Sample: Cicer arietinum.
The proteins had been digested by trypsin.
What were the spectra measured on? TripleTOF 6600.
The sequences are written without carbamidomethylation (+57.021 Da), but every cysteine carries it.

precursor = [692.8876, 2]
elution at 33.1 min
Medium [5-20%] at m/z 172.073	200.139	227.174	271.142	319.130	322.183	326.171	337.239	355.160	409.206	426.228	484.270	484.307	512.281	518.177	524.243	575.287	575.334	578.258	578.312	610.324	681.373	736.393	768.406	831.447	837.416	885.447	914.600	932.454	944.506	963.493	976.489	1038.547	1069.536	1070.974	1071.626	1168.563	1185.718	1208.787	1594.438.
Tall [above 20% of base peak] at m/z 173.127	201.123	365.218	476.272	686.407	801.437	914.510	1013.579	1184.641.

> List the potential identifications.
- SLGNVIDPLDTIK [confident]

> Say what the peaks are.
686.407 is y(6), 173.127 is a(2), 801.437 is y(7), 1184.641 is y(11), 914.510 is y(8), 201.123 is b(2), 476.272 is y(4), 1013.579 is y(9), 326.171 is IDP internal, 355.160 is b(4)-NH3, 172.073 is GN internal

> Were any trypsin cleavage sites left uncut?
The peptide contains none.

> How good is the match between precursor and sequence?
The m/z calculates to 692.8877, so the error is -0.2 ppm.

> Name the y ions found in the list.
y4, y6, y7, y8, y9 and y11.

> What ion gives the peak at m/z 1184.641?
m/z 1184.641 corresponds to y(11), i.e. the last 11 residues (GNVIDPLDTIK), charge 1+.